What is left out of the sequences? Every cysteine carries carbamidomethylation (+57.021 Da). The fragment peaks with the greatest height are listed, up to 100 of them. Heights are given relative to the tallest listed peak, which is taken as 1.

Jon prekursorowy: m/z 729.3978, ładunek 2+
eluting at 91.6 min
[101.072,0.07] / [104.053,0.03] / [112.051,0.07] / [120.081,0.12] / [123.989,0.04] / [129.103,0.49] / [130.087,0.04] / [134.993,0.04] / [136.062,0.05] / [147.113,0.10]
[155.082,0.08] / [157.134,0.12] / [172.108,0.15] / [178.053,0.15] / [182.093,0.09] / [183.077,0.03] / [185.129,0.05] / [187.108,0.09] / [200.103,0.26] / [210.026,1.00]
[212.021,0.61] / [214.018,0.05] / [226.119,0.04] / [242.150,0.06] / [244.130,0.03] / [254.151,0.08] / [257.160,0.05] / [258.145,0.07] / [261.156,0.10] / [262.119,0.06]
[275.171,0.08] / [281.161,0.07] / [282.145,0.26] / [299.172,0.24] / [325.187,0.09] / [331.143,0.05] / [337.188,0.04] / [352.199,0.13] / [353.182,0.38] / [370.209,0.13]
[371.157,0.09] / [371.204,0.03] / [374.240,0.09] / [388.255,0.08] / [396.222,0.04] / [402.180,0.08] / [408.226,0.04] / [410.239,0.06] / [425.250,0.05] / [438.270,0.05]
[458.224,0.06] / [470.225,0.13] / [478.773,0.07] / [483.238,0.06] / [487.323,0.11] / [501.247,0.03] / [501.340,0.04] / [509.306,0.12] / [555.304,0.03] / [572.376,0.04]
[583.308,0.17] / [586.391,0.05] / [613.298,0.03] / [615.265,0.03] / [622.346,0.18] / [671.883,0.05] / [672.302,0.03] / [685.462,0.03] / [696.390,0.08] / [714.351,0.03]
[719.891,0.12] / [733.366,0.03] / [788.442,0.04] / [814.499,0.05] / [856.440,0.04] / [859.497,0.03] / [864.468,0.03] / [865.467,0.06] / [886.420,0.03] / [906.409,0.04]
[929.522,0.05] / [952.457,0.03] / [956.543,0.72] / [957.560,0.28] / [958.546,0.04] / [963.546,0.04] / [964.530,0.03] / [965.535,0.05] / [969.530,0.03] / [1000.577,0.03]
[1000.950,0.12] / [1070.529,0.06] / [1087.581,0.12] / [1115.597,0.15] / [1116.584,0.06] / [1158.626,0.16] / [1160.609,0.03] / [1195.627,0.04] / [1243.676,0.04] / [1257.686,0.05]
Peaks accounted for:
ion	m/z
y1	147.113
y2	275.171
y3	388.255
y4	501.340
y5	572.376
y6	685.462
y7	814.499
y8	929.522
y9	1000.577
y10	1115.597
y11	1243.676
y11++	622.346
y12++	671.883
b4	458.224
b8	886.420
b10	1070.529
y1-H2O	129.103
y1-NH3	130.087
y2-H2O	257.160
y2-NH3	258.145
b3-H2O	325.187
b9-H2O++	470.225
b11-H2O++	583.308
a2	187.108
Imm-Q	101.072
Possible identities:
* DVKDADEIALIQK (0.99)
Modified residues: none
Chemical formula: C63H108N16O23
Calculated mass: 1456.7773 Da
Precursor mass error: +2.6 ppm
Share of listed intensity explained: 22%
Stretches of unproven order: none
Likely interfering peptide: QAVAMPASDVIINK [z=2] - b2 200.103, y2 261.156, b3 299.172, b4 370.209, y3 374.240, y4 487.323, b5 501.247, y5 586.391, y9 956.543, y10 1087.581, y12 1257.686

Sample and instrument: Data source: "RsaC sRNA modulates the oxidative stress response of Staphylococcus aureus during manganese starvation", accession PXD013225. The sample was taken from Staphylococcus aureus. Conditions of this sample: material: cytoplasmic proteins; method: label-free nanoLC-MS/MS. The peptides result from digestion with trypsin.